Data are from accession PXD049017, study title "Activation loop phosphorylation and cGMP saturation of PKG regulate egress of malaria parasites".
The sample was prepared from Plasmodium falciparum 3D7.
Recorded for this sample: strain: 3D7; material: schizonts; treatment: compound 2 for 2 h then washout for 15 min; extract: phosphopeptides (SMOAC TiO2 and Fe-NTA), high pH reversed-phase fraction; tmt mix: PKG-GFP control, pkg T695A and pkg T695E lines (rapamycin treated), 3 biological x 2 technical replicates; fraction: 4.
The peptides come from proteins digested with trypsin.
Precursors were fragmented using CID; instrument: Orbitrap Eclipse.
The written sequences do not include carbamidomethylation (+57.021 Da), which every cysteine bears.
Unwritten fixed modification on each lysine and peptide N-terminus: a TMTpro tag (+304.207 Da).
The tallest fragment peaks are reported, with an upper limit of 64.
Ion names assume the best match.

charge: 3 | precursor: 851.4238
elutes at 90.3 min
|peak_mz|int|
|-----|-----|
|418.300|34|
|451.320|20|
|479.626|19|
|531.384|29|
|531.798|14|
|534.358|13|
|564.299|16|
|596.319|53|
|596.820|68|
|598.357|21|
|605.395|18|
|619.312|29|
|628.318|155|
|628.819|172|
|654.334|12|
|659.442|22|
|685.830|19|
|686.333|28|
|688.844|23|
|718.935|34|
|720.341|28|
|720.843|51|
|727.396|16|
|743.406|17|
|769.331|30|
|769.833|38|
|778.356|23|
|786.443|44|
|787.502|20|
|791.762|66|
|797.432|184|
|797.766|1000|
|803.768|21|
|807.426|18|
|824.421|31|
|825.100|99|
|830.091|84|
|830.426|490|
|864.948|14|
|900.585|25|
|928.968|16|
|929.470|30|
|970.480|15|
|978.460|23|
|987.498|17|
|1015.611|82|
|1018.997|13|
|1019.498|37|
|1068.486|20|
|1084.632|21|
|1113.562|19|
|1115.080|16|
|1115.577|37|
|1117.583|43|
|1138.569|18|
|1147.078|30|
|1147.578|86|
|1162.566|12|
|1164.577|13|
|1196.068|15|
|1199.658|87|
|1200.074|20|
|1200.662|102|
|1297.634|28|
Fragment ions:
y1 +K: 451.320
y2 +M(ox): 598.357
y3 +E: 727.396
y5 +NE: 970.480
y7^2 +ER: 628.318
y8^2 +D: 685.830
y9^2 +S(ph): 769.331
b1 +L: 418.300
b2 +L: 531.384
b3 +Q: 659.442
b4 +Q: 787.502
b5 +I: 900.585
b6 +D: 1015.611
b8 +S(ph)D: 1297.634
y2-64: 534.358
y7-64^2: 596.319
y7-18^2: 619.312
y9-98^2: 720.341
y14-98^2: 1018.997
b7-98: 1084.632
b8-98: 1199.658
b13-98^2: 928.968
precursor-64^3: 830.091
y7-64^2+i: 596.820
y7^2+i: 628.819
y8^2+i: 686.333
y9^2+i: 769.833
b13-98^2+i: 929.470
b8-98+i: 1200.662
Leading candidate: LLQQIDS(ph)DERNEEM(ox)K
Match probability: 99%
Chemical formula: C91[13C]14H177N24[15N]4O40PS
Calculated monoisotopic mass: 2551.2486 Da
Error: +0.4 ppm
Bond coverage: 12 of 14
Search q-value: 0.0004
Organism: Plasmodium falciparum